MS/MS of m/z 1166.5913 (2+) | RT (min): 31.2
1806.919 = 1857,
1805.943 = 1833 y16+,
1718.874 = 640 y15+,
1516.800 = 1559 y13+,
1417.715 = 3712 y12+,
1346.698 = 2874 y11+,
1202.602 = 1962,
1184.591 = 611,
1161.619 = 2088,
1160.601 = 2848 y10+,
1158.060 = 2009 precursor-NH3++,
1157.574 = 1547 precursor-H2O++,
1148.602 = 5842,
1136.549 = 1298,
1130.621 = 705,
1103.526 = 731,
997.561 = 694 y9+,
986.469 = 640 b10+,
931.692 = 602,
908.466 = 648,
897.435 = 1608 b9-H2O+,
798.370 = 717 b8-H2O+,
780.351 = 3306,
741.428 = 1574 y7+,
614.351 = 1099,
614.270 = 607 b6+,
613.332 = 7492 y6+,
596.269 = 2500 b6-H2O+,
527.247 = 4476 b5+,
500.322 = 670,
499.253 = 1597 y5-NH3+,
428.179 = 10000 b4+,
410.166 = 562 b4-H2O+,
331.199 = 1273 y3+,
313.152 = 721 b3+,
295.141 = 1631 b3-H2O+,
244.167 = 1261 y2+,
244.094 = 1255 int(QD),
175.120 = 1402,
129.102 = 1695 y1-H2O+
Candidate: [+26.0157]-ASQDVSTTVAWYQQKPGQSPK [80%]

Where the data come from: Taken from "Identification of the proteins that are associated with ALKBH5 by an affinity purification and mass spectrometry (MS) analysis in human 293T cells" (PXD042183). The sample under study is from Homo sapiens. Experimental condition: strain: HEK293T; material: nuclear extract; genotype: overexpression of HA-tagged ALKBH5; treatment: anti-HA affinity purification (bait HA-ALKBH5); medium: DMEM with 10% fetal bovine serum; extract: anti-HA immunoprecipitate, in-gel. Proteolysis was carried out with trypsin. Note that the data were acquired on Q Exactive with HCD fragmentation.